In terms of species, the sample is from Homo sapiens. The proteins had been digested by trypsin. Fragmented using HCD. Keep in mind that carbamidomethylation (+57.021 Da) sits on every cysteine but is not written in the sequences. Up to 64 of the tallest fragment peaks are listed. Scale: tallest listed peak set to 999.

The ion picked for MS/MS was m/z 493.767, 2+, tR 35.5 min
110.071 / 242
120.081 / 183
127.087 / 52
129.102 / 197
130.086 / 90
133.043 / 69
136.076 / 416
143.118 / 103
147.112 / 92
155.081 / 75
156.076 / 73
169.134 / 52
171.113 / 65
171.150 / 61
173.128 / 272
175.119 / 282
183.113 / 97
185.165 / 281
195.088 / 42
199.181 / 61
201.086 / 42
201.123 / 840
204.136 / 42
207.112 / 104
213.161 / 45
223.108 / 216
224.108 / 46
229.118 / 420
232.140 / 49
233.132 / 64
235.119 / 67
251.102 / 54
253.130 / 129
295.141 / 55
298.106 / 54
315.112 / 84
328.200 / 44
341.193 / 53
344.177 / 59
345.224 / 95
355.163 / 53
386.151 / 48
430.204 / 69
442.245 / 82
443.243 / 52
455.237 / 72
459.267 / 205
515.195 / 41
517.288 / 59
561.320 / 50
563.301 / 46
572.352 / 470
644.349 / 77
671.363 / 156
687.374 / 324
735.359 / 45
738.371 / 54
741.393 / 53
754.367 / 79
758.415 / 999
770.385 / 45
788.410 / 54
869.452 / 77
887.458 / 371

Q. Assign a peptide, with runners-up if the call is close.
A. {"VEADINGLR": "85%", "VEADLNGLR": "15%"}

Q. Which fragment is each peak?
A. y1 at 175.119, y3 at 345.224, y4 at 459.267, y5 at 572.352, y6 at 687.374, y7 at 758.415, y8 at 887.458, b2 at 229.118, y3-NH3 at 328.200, y4-NH3 at 442.245, y7-NH3 at 741.393, y8-H2O at 869.452, a2 at 201.123, internal GL-CO at 143.118, internal GL at 171.113, internal EA at 201.086

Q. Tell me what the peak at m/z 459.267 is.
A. For m/z 459.267, the assignment is y4: the last 4 residues (NGLR), charge 1+.

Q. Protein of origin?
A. Keratin, type I cuticular Ha2 (KRT32, Q14532), residues 195 to 203; the same sequence is also encoded elsewhere (other genes: 11).

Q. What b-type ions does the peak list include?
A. b2.